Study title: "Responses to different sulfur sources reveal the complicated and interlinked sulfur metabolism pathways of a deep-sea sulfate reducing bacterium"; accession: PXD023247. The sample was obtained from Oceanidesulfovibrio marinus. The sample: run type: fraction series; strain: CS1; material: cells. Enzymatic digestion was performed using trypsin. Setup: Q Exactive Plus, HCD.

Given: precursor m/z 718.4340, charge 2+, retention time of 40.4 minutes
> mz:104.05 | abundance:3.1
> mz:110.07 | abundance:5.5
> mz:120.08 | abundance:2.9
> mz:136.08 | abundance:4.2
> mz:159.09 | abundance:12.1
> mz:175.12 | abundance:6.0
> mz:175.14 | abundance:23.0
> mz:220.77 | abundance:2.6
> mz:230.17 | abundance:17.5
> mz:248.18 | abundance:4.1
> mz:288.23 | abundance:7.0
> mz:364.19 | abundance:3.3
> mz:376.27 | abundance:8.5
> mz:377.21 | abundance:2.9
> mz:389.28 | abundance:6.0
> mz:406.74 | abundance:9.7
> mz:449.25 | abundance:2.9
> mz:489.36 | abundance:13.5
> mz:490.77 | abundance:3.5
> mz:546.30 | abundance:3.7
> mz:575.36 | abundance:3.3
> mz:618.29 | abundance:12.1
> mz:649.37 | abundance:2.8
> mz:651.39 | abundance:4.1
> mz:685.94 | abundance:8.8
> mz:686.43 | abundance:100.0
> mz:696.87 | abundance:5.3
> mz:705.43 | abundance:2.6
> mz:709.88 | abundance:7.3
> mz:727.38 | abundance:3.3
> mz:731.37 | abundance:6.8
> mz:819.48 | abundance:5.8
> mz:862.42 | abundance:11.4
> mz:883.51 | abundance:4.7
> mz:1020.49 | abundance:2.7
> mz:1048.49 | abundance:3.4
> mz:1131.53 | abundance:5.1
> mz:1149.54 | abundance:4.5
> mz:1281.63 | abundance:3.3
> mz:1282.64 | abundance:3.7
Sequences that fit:
#1 [+229.1629]-M[+15.9949]LQLTDLK[+229.1629]: good
PTMs: a TMT 6/10/11-plex tag on the N-terminus, oxidation on M1 and a TMT 6/10/11-plex tag on K8
Monoisotopic mass: 1434.8522 Da
Bonds covered: 4 of 7
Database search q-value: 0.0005
Taxon: Oceanidesulfovibrio marinus
Neutral mass: 1434.853 Da
Assigned peaks: 104.05 (immonium M), 230.17 (tag ion), 376.27 (y1), 377.21 (b1), 489.36 (y2), 686.43 (precursor-CH4SO^2), 705.43 (y4), 883.51 (b6-CH4SO)